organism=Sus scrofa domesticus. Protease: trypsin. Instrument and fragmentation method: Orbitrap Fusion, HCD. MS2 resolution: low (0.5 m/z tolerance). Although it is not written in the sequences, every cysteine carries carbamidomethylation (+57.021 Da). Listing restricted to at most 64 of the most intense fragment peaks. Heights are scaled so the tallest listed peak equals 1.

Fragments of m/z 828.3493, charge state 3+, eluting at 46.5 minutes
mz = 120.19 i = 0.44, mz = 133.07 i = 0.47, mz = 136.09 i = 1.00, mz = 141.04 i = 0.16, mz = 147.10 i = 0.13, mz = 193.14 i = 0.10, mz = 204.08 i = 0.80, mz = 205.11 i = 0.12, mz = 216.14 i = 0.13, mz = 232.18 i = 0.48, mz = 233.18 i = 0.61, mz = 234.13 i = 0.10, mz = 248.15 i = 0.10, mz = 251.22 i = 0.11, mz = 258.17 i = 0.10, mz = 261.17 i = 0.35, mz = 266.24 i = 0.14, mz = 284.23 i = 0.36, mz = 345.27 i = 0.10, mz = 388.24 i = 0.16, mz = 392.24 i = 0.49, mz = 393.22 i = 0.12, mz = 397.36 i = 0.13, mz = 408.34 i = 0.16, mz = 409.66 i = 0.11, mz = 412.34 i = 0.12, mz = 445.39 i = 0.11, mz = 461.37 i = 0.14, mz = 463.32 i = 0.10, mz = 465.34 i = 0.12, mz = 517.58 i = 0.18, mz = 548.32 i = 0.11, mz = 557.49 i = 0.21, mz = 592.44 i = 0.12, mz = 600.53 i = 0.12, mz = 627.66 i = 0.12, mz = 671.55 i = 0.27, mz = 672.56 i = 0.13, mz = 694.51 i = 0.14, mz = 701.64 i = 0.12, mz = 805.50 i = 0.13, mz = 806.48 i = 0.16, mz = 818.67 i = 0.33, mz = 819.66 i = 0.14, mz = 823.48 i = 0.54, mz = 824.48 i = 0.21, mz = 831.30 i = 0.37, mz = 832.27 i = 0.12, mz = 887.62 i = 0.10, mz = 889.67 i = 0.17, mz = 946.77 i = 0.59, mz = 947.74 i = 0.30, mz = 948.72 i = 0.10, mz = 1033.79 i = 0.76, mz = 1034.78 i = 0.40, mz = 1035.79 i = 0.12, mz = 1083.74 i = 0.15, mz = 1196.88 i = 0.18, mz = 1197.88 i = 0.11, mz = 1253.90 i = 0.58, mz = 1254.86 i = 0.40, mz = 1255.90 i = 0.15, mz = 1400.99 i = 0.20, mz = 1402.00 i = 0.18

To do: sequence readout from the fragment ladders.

For precursor m/z 828.3493 and charge 3+: neutral mass 2482.026 Da.

y-ion series, C-terminus onward, starting at 19.018 (water plus a proton):
y1 147.10: +128.08 = K/Q
y2 284.23: +137.13 = H
y3 397.36: +113.13 = L/I
y4 557.49: +160.13 = C(+57.02)
y5 671.55: +114.06 = N
y6 818.67: +147.12 = F
y7 889.67: +71.00 = A
y8 946.77: +57.10 = G
y9 1033.79: +87.02 = S
y10 1196.88: +163.09 = Y
y11 1253.90: +57.02 = G
y12 1400.99: +147.09 = F
Delta (MH+ - last y): 1082.04 = a gap of unknown composition

b series, reading in from the N-terminus, initial value a proton (1.007):
b2 232.18: +231.17 = a gap consistent with A + C(+57.02)
b3 392.24: +160.06 = C(+57.02)
b? 694.51: +302.27 = a gap of unknown composition
b? 823.48: +128.97 = E
b? 1083.74: +260.26 = a gap consistent with E + M, or F + L/I, or L/I + M(+15.99), or P + Y

Together the steps give <231.17>C<302.27>E<260.26>FGYSGAFNCLH(K/Q), with each open stretch written as its mass. Read L as L or I.

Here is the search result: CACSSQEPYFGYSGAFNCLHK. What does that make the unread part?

The gap of 231.17 is C[Carbamidomethyl]A, calculated 231.068.
The gap of 302.27 is SSQ, calculated 302.123.
The gap of 260.26 is PY, calculated 260.116.
Total: 2482.014 Da calculated, 2482.026 Da from the precursor.

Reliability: very high, 99%
Fragment matches: y1 147.10, y2 284.23, y3 397.36, y4 557.49, y5 671.55, y6 818.67, y7 889.67, y7++ 445.39, y8 946.77, y9 1033.79, y9++ 517.58, y10 1196.88, y11 1253.90, y11++ 627.66, y12 1400.99, y14++ 831.30, b2 232.18, b3 392.24, b6 694.51, b7 823.48, b9 1083.74, b4-H2O 461.37, b5-H2O 548.32, b7-H2O 805.50, b7-NH3 806.48, a1 133.07, a2 204.08, immonium F 120.19, immonium Y 136.09, b3 M+1 393.22, y5 M+1 672.56, y6 M+1 819.66, b7 M+1 824.48, y8 M+1 947.74, y9 M+1 1034.78, y10 M+1 1197.88, y11 M+1 1254.86, y12 M+1 1402.00